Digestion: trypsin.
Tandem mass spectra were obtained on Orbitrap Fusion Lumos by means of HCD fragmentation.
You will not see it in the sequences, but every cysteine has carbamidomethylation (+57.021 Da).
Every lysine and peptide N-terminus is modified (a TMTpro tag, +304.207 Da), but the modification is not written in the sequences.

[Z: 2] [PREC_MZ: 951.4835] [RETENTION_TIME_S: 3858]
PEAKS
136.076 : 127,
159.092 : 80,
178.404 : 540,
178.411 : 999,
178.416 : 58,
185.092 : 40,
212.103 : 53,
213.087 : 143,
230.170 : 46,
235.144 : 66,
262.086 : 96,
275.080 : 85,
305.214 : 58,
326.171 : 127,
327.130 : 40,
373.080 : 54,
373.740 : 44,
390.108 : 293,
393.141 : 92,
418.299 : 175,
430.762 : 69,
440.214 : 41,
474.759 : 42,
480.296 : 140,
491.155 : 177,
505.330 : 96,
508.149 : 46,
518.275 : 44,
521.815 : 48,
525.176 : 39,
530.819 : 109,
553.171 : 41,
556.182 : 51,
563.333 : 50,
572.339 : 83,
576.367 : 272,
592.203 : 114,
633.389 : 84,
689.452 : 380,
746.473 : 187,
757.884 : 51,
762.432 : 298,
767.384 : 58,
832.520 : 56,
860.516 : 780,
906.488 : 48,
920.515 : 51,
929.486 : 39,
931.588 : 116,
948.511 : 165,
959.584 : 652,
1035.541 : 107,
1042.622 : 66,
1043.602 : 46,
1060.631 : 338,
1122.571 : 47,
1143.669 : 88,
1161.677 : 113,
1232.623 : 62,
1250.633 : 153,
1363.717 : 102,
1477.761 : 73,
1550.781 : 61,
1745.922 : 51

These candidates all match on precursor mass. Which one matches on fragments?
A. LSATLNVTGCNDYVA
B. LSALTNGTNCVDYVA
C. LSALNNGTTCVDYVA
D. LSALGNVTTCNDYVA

The answer is LSALGNVTTCNDYVA, option D. How many b and y ions does each candidate match? 5 for A, 5 for B, 5 for C and 10 for D.

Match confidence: confident, 99%
Annotation: 418.30 is b1, 505.33 is b2, 576.37 is b3, 689.45 is b4, 746.47 is b5, 860.52 is b6, 959.58 is b7, 1060.63 is b8, 1161.68 is b9, 1550.78 is b12, 1042.62 is b8-H2O, 1043.60 is b8-NH3, 1143.67 is b9-H2O, 832.52 is a6, 931.59 is a7, 390.11 is internal CND, 393.14 is internal NDY, 491.16 is internal TCND, 553.17 is internal CNDY, 136.08 is imm. Y, 305.21 is whole tag